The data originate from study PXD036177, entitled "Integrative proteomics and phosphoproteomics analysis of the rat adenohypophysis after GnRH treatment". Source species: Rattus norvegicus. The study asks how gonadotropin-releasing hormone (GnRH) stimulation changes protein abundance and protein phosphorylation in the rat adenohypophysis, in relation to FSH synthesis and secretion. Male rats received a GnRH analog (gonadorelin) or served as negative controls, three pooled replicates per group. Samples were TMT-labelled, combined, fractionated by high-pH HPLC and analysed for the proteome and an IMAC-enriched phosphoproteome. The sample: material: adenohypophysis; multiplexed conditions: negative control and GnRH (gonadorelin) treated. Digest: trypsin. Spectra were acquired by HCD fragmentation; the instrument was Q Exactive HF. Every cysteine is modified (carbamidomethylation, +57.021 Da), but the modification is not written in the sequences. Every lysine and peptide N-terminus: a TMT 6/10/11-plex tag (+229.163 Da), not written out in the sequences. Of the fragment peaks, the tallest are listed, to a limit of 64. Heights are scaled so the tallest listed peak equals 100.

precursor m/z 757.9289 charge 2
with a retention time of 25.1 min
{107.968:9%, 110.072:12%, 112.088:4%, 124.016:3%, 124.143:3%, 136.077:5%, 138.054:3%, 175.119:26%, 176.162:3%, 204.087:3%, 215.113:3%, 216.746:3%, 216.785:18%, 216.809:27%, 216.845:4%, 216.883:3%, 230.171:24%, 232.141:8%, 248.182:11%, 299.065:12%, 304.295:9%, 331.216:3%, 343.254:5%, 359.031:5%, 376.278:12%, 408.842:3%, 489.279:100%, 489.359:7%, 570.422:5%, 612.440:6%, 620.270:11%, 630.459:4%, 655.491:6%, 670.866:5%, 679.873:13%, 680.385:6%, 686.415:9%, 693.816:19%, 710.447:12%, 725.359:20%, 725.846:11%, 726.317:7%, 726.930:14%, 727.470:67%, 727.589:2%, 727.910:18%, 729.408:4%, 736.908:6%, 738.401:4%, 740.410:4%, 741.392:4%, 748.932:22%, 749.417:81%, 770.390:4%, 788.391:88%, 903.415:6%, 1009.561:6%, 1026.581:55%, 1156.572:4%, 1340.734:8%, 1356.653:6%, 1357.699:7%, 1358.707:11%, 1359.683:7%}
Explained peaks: {"112.088": "Imm-R-NH3", "175.119": "y1", "215.113": "y2-NH3", "230.171": "tag ion", "232.141": "y2", "343.254": "b1", "489.279": "y5", "612.440": "b3", "670.866": "b11^2", "710.447": "b4-NH3", "727.470": "b4", "748.932": "parent-H2O^2", "749.417": "parent-NH3^2", "770.390": "y8-H2O", "788.391": "y8", "903.415": "y9", "1009.561": "b7-NH3", "1026.581": "b7", "1340.734": "b11"}
Candidate sequences:
#1 LLRDPSDASVGR | very likely
Mods: only the fixed ones
Molecular formula: C61[13C]4H112N19[15N]O21
Calculated monoisotopic mass: 1513.8415 Da
Precursor error: +1.1 ppm
From protein: Secretogranin-1 (Chgb, O35314)
Organism: Rattus norvegicus
Order not shown by the fragments: L2-R3, P5-D7, A8-V10